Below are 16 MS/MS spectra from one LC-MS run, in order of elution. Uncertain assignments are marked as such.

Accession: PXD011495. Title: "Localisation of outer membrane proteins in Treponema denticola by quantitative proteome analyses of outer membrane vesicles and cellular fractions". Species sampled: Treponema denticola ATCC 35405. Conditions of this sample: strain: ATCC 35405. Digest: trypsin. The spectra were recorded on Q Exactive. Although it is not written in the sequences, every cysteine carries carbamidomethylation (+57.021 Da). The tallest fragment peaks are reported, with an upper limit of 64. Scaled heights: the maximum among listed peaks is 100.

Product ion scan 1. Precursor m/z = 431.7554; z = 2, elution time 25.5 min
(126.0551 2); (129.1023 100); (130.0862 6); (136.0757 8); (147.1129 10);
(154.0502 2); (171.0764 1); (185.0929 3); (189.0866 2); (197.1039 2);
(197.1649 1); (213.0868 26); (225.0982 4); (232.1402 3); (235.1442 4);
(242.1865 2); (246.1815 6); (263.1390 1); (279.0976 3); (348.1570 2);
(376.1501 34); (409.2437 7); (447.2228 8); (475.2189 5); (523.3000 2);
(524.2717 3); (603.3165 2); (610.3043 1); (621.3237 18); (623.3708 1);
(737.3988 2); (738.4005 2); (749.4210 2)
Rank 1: IKPDYVK, probability 95%
Mods: none
Protein match: TPR domain protein (TDE_1127, Q73NM5)
Location: 436-442
Precursor neutral mass: 861.496 Da
Ion assignments:
(126.0551 2) <?>; (129.1023 100) <y1-18>; (130.0862 6) <y1-17>; (136.0757 8) <immonium Y>; (147.1129 10) <y1>;
(154.0502 2) <?>; (171.0764 1) <?>; (185.0929 3) <?>; (189.0866 2) <?>; (197.1039 2) <?>;
(197.1649 1) <?>; (213.0868 26) <?>; (225.0982 4) <?>; (232.1402 3) <?>; (235.1442 4) <?>;
(242.1865 2) <b2>; (246.1815 6) <y2>; (263.1390 1) <?>; (279.0976 3) <?>; (348.1570 2) <?>;
(376.1501 34) <int PDY>; (409.2437 7) <y3>; (447.2228 8) <?>; (475.2189 5) <int PDYV>; (523.3000 2) <?>;
(524.2717 3) <y4>; (603.3165 2) <y5-18>; (610.3043 1) <?>; (621.3237 18) <y5>; (623.3708 1) <?>;
(737.3988 2) <?>; (738.4005 2) <?>; (749.4210 2) <y6>

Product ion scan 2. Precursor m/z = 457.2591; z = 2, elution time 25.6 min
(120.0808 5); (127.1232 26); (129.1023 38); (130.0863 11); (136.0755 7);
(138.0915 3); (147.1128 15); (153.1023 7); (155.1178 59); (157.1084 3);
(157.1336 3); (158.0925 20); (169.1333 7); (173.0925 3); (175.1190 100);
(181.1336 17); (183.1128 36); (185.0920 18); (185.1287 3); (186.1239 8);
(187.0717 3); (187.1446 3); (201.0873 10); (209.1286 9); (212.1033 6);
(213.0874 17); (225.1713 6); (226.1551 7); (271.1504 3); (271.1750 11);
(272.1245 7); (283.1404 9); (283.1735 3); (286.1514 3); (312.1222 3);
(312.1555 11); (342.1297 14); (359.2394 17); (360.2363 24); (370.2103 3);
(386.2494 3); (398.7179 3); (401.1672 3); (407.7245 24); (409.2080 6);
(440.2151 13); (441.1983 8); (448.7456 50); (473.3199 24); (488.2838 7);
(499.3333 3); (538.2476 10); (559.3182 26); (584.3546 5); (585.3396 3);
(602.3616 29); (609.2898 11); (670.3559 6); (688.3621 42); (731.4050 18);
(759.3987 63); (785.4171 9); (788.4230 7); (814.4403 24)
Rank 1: no peptide assigned
Precursor neutral mass: 912.504 Da

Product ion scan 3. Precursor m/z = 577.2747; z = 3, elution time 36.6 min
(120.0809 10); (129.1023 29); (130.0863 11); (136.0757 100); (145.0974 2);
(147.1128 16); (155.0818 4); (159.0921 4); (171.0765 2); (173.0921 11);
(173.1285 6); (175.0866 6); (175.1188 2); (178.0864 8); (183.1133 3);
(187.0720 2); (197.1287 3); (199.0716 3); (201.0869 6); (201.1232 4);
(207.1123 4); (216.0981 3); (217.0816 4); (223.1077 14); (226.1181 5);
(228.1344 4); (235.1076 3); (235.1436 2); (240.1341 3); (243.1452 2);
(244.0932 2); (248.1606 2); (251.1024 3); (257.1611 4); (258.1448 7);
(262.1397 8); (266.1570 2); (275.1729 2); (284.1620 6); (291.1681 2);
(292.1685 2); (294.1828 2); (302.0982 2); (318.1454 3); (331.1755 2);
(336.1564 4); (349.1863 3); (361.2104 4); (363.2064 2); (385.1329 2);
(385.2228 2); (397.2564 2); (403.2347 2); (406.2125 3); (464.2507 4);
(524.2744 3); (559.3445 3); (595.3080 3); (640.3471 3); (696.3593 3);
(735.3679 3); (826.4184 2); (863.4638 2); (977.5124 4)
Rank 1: no confident match
Precursor neutral mass: 1728.802 Da

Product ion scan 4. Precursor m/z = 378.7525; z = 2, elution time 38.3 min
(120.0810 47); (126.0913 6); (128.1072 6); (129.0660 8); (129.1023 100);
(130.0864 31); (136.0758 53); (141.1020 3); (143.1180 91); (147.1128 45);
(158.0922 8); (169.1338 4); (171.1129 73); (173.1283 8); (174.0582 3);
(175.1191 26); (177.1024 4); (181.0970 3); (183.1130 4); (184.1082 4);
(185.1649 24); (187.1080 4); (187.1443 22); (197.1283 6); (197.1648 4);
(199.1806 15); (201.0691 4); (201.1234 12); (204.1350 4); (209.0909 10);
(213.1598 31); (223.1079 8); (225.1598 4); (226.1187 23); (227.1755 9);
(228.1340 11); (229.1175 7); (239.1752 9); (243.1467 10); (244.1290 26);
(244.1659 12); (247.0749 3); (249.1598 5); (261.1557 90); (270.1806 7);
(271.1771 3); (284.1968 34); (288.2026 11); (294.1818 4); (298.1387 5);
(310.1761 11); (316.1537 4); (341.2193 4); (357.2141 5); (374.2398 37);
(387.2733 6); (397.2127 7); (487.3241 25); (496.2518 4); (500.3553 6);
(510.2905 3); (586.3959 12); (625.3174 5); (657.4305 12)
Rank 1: VAVLINK, probability 95%
Mods: none
Protein match: Uncharacterized protein (TDE_0063, Q73RM5)
Location: 301-307
Precursor neutral mass: 755.490 Da
Ion assignments:
(120.0810 47) <?>; (126.0913 6) <?>; (128.1072 6) <?>; (129.0660 8) <?>; (129.1023 100) <y1-18>;
(130.0864 31) <y1-17>; (136.0758 53) <?>; (141.1020 3) <?>; (143.1180 91) <a2>; (147.1128 45) <y1>;
(158.0922 8) <?>; (169.1338 4) <?>; (171.1129 73) <b2>; (173.1283 8) <?>; (174.0582 3) <?>;
(175.1191 26) <?>; (177.1024 4) <?>; (181.0970 3) <?>; (183.1130 4) <?>; (184.1082 4) <?>;
(185.1649 24) <int VL-28>; (187.1080 4) <?>; (187.1443 22) <?>; (197.1283 6) <?>; (197.1648 4) <?>;
(199.1806 15) <int LI-28>; (201.0691 4) <?>; (201.1234 12) <?>; (204.1350 4) <?>; (209.0909 10) <?>;
(213.1598 31) <int VL>; (223.1079 8) <?>; (225.1598 4) <?>; (226.1187 23) <?>; (227.1755 9) <int LI>;
(228.1340 11) <int IN>; (229.1175 7) <?>; (239.1752 9) <?>; (243.1467 10) <y2-18>; (244.1290 26) <y2-17>;
(244.1659 12) <y4^2>; (247.0749 3) <?>; (249.1598 5) <?>; (261.1557 90) <y2>; (270.1806 7) <b3>;
(271.1771 3) <?>; (284.1968 34) <int AVL>; (288.2026 11) <?>; (294.1818 4) <?>; (298.1387 5) <?>;
(310.1761 11) <?>; (316.1537 4) <?>; (341.2193 4) <int LIN>; (357.2141 5) <y3-17>; (374.2398 37) <y3>;
(387.2733 6) <?>; (397.2127 7) <?>; (487.3241 25) <y4>; (496.2518 4) <?>; (500.3553 6) <?>;
(510.2905 3) <?>; (586.3959 12) <y5>; (625.3174 5) <?>; (657.4305 12) <y6>

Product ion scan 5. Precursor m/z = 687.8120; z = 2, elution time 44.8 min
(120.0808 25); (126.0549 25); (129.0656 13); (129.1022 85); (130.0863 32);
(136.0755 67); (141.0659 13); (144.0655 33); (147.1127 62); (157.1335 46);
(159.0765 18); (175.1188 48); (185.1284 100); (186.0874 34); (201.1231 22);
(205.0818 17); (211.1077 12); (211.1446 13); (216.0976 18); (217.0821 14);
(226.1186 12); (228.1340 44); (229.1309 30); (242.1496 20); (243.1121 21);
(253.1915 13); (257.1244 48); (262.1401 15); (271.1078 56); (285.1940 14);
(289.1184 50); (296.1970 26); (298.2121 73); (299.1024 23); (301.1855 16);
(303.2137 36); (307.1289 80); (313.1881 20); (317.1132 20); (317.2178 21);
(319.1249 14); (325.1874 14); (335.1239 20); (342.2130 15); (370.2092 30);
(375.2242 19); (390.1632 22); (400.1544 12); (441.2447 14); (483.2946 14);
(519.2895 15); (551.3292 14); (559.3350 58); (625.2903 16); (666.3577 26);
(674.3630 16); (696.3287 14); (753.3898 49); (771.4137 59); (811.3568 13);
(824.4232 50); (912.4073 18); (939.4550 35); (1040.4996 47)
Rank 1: no confident match
Precursor neutral mass: 1373.609 Da

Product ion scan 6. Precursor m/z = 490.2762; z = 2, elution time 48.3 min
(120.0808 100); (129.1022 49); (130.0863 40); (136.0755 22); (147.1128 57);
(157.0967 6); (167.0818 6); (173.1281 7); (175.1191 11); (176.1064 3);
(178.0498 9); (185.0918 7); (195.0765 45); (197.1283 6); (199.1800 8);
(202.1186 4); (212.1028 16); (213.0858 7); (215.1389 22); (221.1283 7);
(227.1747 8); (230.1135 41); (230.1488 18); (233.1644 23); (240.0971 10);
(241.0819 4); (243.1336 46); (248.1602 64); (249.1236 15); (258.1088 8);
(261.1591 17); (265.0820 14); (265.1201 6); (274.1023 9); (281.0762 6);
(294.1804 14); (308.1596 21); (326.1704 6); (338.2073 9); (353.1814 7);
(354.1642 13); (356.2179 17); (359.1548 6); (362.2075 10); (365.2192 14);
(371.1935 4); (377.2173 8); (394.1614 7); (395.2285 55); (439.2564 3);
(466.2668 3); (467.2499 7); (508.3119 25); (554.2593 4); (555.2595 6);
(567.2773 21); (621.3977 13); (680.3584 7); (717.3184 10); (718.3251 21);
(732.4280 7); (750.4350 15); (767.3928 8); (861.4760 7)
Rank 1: TQEILFTK, probability 98%
Mods: none
Protein match: Peptidase S9 prolyl oligopeptidase catalytic domain-containing protein (TDE_0100, Q73RI8)
Location: 205-212
Precursor neutral mass: 978.538 Da
Ion assignments:
(120.0808 100) <immonium F>; (129.1022 49) <y1-18>; (130.0863 40) <y1-17>; (136.0755 22) <?>; (147.1128 57) <y1>;
(157.0967 6) <?>; (167.0818 6) <?>; (173.1281 7) <?>; (175.1191 11) <?>; (176.1064 3) <?>;
(178.0498 9) <?>; (185.0918 7) <?>; (195.0765 45) <?>; (197.1283 6) <?>; (199.1800 8) <int IL-28>;
(202.1186 4) <a2>; (212.1028 16) <b2-18>; (213.0858 7) <b2-17>; (215.1389 22) <int EI-28>; (221.1283 7) <int FT-28>;
(227.1747 8) <int IL>; (230.1135 41) <b2>; (230.1488 18) <y2-18>; (233.1644 23) <int LF-28>; (240.0971 10) <int QE-18>;
(241.0819 4) <?>; (243.1336 46) <int EI>; (248.1602 64) <y2>; (249.1236 15) <int FT>; (258.1088 8) <int QE>;
(261.1591 17) <int LF>; (265.0820 14) <?>; (265.1201 6) <?>; (274.1023 9) <?>; (281.0762 6) <?>;
(294.1804 14) <?>; (308.1596 21) <?>; (326.1704 6) <?>; (338.2073 9) <int EIL-18>; (353.1814 7) <int QEI-18>;
(354.1642 13) <?>; (356.2179 17) <int EIL>; (359.1548 6) <b3>; (362.2075 10) <int LFT>; (365.2192 14) <?>;
(371.1935 4) <int QEI>; (377.2173 8) <y3-18>; (394.1614 7) <?>; (395.2285 55) <y3>; (439.2564 3) <?>;
(466.2668 3) <?>; (467.2499 7) <?>; (508.3119 25) <y4>; (554.2593 4) <?>; (555.2595 6) <?>;
(567.2773 21) <?>; (621.3977 13) <y5>; (680.3584 7) <?>; (717.3184 10) <?>; (718.3251 21) <?>;
(732.4280 7) <y6-18>; (750.4350 15) <y6>; (767.3928 8) <?>; (861.4760 7) <y7-17>

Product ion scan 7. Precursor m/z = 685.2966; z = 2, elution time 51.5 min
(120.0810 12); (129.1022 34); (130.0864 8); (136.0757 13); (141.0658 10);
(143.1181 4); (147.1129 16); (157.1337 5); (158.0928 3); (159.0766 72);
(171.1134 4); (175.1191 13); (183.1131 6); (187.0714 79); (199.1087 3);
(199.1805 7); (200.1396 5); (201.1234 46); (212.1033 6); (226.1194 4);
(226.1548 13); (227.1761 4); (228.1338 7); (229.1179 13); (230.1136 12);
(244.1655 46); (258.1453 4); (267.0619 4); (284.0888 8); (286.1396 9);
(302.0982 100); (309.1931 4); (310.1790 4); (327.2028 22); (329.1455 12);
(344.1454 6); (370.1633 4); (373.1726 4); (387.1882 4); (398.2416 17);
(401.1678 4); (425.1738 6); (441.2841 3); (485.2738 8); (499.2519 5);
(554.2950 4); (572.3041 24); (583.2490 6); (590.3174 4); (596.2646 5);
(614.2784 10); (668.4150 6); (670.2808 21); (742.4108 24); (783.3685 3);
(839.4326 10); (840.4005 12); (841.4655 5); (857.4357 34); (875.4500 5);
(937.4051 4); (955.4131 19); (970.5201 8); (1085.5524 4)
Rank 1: no reliable match
Precursor neutral mass: 1368.579 Da

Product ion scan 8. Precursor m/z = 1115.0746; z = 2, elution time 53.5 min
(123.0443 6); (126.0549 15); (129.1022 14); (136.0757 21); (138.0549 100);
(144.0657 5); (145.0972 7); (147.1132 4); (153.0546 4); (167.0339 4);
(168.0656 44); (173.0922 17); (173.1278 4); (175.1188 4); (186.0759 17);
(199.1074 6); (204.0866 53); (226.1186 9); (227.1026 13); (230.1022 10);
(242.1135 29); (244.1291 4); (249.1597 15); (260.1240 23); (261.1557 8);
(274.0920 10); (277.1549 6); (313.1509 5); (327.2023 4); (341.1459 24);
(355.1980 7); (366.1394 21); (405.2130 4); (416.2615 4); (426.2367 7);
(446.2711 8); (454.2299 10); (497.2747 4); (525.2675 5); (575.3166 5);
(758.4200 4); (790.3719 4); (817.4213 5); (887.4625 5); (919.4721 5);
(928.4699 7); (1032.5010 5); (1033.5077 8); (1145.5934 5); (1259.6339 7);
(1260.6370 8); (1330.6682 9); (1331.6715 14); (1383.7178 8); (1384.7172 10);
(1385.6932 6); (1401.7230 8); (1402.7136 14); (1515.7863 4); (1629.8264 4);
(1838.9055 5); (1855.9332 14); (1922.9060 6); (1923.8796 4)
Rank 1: no reliable match
Precursor neutral mass: 2228.135 Da
Several fragments fit a peptide of similar m/z: TASLPENLAANLNTNQEGNKK (2+), giving y1 147.1132, b2 173.0922, b3 260.1240, y4 446.2711, y5 575.3166, y7 817.4213, y9 1032.5010, y10 1145.5934, y11 1259.6339, y12 1330.6682

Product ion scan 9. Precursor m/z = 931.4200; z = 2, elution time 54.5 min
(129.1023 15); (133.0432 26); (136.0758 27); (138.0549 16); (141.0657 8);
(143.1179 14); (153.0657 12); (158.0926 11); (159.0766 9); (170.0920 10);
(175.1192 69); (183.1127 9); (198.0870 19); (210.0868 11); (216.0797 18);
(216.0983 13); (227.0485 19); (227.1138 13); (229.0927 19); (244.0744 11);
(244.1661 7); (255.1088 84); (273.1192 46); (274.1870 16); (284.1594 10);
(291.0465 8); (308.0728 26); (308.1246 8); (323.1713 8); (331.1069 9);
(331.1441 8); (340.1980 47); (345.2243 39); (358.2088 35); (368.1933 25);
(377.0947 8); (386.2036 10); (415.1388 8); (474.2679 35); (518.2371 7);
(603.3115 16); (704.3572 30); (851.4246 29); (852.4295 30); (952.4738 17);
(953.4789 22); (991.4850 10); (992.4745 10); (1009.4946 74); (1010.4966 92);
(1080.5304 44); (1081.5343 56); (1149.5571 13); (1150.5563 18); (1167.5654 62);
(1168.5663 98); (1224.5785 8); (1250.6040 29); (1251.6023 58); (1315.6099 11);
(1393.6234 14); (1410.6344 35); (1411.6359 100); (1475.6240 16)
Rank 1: unassigned
Precursor neutral mass: 1860.825 Da

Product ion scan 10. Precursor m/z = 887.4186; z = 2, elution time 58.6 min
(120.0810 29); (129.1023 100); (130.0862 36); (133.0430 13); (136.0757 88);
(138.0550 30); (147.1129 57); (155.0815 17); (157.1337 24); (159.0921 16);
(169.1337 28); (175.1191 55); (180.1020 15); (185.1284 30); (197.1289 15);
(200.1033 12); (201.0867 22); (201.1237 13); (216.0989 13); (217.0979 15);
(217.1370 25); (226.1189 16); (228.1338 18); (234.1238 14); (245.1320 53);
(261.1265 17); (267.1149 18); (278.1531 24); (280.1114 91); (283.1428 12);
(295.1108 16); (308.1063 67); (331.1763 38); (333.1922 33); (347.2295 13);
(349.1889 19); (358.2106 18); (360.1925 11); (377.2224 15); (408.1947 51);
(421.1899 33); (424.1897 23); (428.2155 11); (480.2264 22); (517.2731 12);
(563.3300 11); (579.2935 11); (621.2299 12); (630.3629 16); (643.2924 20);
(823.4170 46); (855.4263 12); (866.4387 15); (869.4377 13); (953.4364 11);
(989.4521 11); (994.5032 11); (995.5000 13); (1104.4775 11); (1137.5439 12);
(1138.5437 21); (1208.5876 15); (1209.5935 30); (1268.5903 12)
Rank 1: unassigned
Precursor neutral mass: 1772.823 Da

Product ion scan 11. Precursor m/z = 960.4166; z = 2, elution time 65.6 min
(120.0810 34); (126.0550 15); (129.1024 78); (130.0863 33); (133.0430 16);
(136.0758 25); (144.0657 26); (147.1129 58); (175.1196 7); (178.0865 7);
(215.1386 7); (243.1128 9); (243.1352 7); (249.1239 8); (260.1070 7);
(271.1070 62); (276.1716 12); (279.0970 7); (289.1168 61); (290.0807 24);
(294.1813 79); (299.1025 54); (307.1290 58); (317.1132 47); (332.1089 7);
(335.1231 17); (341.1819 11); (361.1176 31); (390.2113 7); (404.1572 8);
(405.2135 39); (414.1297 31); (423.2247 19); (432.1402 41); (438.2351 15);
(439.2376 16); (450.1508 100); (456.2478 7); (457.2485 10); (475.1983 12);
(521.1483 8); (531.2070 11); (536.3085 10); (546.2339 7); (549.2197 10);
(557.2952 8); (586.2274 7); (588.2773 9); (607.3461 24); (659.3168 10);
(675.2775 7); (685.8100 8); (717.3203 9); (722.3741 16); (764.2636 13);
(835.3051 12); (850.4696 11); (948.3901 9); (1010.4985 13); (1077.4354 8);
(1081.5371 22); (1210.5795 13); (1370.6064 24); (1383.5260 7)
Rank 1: unassigned
Precursor neutral mass: 1918.819 Da

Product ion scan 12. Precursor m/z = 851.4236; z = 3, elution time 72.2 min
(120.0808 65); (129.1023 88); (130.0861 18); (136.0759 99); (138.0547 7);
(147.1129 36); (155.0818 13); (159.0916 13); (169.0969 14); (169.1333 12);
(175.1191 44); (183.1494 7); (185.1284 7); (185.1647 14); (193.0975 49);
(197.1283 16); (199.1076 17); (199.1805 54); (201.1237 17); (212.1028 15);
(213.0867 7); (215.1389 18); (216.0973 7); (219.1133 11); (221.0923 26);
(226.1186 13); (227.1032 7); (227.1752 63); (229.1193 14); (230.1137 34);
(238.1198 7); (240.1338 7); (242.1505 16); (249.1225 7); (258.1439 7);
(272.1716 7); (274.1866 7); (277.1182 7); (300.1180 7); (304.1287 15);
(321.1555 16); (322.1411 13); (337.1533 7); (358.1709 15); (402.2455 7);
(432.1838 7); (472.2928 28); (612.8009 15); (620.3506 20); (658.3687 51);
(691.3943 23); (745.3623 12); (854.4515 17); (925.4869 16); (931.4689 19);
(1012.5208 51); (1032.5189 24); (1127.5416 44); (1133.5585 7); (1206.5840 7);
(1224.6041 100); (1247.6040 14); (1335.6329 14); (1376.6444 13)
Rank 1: unknown
Precursor neutral mass: 2551.249 Da

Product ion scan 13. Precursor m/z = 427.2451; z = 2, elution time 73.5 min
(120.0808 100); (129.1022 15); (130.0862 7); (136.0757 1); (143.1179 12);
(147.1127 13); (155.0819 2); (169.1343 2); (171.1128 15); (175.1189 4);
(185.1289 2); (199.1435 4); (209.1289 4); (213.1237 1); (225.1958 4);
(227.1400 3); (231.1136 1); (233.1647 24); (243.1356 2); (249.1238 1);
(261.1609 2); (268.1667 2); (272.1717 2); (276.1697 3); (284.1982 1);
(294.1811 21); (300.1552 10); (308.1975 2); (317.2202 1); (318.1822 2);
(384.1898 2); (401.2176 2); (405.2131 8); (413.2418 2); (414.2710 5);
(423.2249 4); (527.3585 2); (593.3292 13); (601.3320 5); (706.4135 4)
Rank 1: FLGLEFK, probability 90%
Mods: none
Protein match: Flagellar filament outer layer protein FlaA, putative (TDE_1408, Q73MU9)
Location: 86-92
Precursor neutral mass: 852.476 Da
Ion assignments:
(120.0808 100) <immonium F>; (129.1022 15) <y1-18>; (130.0862 7) <y1-17>; (136.0757 1) <?>; (143.1179 12) <int LG-28>;
(147.1127 13) <y1>; (155.0819 2) <?>; (169.1343 2) <?>; (171.1128 15) <int LG>; (175.1189 4) <?>;
(185.1289 2) <?>; (199.1435 4) <?>; (209.1289 4) <?>; (213.1237 1) <?>; (225.1958 4) <?>;
(227.1400 3) <?>; (231.1136 1) <?>; (233.1647 24) <a2>; (243.1356 2) <int LE>; (249.1238 1) <?>;
(261.1609 2) <b2>; (268.1667 2) <?>; (272.1717 2) <?>; (276.1697 3) <y2-18>; (284.1982 1) <int LGL>;
(294.1811 21) <y2>; (300.1552 10) <int GLE>; (308.1975 2) <?>; (317.2202 1) <?>; (318.1822 2) <b3>;
(384.1898 2) <?>; (401.2176 2) <?>; (405.2131 8) <y3-18>; (413.2418 2) <int LGLE>; (414.2710 5) <?>;
(423.2249 4) <y3>; (527.3585 2) <?>; (593.3292 13) <y5>; (601.3320 5) <?>; (706.4135 4) <y6>

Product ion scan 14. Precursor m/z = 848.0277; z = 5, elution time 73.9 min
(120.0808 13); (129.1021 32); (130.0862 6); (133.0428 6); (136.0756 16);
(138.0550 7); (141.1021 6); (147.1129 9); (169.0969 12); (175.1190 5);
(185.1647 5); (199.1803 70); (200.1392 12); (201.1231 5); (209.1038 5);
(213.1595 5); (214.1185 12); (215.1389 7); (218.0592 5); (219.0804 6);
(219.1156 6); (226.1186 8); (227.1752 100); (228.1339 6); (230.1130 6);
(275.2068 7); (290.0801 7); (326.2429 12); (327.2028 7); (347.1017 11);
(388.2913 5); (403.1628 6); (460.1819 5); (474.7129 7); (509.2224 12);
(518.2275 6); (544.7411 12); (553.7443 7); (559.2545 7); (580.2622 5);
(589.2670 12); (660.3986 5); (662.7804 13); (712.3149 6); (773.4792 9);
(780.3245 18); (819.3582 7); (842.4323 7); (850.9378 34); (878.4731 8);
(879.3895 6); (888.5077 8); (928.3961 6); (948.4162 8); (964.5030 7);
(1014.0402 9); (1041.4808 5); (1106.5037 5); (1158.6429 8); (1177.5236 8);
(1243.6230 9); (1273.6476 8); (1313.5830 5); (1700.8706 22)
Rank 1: none found
Precursor neutral mass: 4235.102 Da

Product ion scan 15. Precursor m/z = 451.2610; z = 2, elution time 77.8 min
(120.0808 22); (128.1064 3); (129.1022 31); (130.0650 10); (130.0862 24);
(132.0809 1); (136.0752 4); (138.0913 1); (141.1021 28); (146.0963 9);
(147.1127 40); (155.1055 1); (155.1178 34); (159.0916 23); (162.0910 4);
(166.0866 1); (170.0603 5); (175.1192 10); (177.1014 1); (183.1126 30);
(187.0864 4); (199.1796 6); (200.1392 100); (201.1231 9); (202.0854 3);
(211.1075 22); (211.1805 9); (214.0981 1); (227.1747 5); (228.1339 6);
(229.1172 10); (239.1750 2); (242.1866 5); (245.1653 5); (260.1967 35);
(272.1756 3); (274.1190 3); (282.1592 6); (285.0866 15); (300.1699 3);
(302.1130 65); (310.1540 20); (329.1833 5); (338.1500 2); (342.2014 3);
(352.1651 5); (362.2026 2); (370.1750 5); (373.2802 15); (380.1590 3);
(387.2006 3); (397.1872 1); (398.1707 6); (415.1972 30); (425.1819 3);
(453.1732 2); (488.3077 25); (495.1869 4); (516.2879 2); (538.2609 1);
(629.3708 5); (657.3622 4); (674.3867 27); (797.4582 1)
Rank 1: NIWDILK, probability 85%
Mods: none
Protein match: Acetyltransferase, GNAT family (TDE_0542, Q73QA1)
Location: 11-17
Precursor neutral mass: 900.507 Da
Ion assignments:
(120.0808 22) <?>; (128.1064 3) <?>; (129.1022 31) <y1-18>; (130.0650 10) <?>; (130.0862 24) <y1-17>;
(132.0809 1) <?>; (136.0752 4) <?>; (138.0913 1) <?>; (141.1021 28) <?>; (146.0963 9) <?>;
(147.1127 40) <y1>; (155.1055 1) <?>; (155.1178 34) <?>; (159.0916 23) <immonium W>; (162.0910 4) <?>;
(166.0866 1) <?>; (170.0603 5) <?>; (175.1192 10) <?>; (177.1014 1) <?>; (183.1126 30) <?>;
(187.0864 4) <?>; (199.1796 6) <int IL-28>; (200.1392 100) <a2>; (201.1231 9) <int DI-28>; (202.0854 3) <?>;
(211.1075 22) <b2-17>; (211.1805 9) <?>; (214.0981 1) <?>; (227.1747 5) <int IL>; (228.1339 6) <b2>;
(229.1172 10) <int DI>; (239.1750 2) <?>; (242.1866 5) <y2-18>; (245.1653 5) <?>; (260.1967 35) <y2>;
(272.1756 3) <int IW-28>; (274.1190 3) <int WD-28>; (282.1592 6) <?>; (285.0866 15) <?>; (300.1699 3) <int IW>;
(302.1130 65) <int WD>; (310.1540 20) <?>; (329.1833 5) <y5-17^2>; (338.1500 2) <?>; (342.2014 3) <int DIL>;
(352.1651 5) <?>; (362.2026 2) <?>; (370.1750 5) <?>; (373.2802 15) <y3>; (380.1590 3) <?>;
(387.2006 3) <?>; (397.1872 1) <b3-17>; (398.1707 6) <?>; (415.1972 30) <int IWD>; (425.1819 3) <?>;
(453.1732 2) <?>; (488.3077 25) <y4>; (495.1869 4) <?>; (516.2879 2) <?>; (538.2609 1) <?>;
(629.3708 5) <?>; (657.3622 4) <y5-17>; (674.3867 27) <y5>; (797.4582 1) <?>

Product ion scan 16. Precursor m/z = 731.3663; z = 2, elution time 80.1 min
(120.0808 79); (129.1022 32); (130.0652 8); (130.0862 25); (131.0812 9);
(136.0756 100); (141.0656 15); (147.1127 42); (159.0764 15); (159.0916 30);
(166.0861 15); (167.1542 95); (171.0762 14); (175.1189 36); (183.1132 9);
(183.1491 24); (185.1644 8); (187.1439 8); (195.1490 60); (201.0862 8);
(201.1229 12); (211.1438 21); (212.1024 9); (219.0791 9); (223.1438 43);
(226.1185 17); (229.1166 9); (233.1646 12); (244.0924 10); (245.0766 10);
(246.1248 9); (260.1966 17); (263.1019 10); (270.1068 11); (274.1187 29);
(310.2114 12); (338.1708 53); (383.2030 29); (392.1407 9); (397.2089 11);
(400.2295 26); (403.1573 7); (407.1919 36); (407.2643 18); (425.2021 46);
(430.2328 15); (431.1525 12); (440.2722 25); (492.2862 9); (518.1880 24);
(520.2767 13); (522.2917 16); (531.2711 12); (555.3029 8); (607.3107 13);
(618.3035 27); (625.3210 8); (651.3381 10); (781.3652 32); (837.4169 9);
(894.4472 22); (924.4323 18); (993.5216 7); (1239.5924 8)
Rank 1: unassigned
Precursor neutral mass: 1460.718 Da